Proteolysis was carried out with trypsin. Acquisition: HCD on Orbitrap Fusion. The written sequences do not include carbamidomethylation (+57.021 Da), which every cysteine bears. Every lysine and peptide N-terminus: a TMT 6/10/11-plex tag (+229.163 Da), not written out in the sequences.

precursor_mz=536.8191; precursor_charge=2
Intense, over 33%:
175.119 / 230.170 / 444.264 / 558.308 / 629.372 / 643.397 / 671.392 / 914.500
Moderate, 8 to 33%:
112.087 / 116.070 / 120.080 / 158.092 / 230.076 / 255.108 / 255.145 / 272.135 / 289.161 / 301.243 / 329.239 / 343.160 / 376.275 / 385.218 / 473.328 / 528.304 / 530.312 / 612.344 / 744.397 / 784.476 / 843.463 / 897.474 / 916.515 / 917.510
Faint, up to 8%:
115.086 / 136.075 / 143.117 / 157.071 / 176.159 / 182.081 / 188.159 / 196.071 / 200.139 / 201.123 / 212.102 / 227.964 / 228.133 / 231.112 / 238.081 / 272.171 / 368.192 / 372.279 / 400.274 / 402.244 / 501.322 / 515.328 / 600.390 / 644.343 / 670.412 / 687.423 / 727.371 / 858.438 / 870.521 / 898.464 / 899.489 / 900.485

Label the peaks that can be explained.
175.119 y1 +R, 289.161 y2 +N, 402.244 y3 +L, 515.328 y4 +I, 629.372 y5 +N, 744.397 y6 +D, 329.239 b1 +V, 444.264 b2 +D, 558.308 b3 +N, 671.392 b4 +I, 784.476 b5 +L, 158.092 y1-NH3, 272.135 y2-NH3, 385.218 y3-NH3, 612.344 y5-NH3, 727.371 y6-NH3, 301.243 a1, 530.312 a3, 643.397 a4, 528.304 parent-NH3 2+, 200.139 int. NI-CO, 228.133 int. NI, 230.076 int. DN, 343.160 int. DNI, 112.087 imm. R-NH3, 230.170 cleaved tag

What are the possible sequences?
{"VDNILNR": "99%"}

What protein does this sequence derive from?
Nucleolar GTP-binding protein 1 (Non1, Q9V411), residues 354 to 360 (shared; other genes: 2).

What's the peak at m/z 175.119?
m/z 175.119, ion y1, the last residue (R), charge 1+.